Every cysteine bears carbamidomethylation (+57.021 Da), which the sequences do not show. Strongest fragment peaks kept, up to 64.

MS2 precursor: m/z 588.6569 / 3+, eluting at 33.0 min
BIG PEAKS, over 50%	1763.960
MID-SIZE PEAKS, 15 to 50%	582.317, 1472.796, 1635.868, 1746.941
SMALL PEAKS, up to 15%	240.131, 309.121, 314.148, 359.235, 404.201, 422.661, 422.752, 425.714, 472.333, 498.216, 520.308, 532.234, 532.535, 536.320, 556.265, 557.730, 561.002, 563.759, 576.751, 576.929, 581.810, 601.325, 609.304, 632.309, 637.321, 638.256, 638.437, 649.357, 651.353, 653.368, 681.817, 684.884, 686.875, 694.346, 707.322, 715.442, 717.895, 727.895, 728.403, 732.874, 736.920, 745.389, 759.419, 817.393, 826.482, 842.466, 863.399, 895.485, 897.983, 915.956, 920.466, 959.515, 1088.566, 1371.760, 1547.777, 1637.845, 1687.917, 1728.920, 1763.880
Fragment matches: 359.235: y3; 472.333: y4; 715.442: y6; 422.752: y7++; 959.515: y8; 1088.566: y9; 601.325: y10++; 1371.760: y12; 1472.796: y13; 1635.868: y14; 920.466: b8; 826.482: y7-H2O; 649.357: y11-NH3++; 727.895: y13-H2O++; 694.346: b12-H2O++; 1763.960: precursor; 728.403: y13-H2O++ isotope
Candidates, best first:
  KYTGILEDEKDIAIR: confident
PTMs: none
Molecular formula: C78H130N20O26
Theoretical neutral mass: 1762.9465 Da
Mass error: +1.3 ppm
Bond coverage: 10 of 14
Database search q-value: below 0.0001
From protein: Alanine--tRNA ligase (alaS, A0A3M7TJX7)
Species: Chryseobacterium nematophagum
Measured neutral mass: 1762.949 Da
Stretches of unproven order: G4-I5, K10-D11, A13-R15

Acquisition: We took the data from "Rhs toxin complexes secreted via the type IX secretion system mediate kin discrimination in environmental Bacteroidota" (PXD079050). The analysed material came from Chryseobacterium nematophagum. Recorded for this sample: material: culture supernatant (secreted proteins); genotype: wild type; time: overnight culture; extract: TCA precipitation. The sample was digested using trypsin. Measurements were performed with timsTOF HT as the instrument.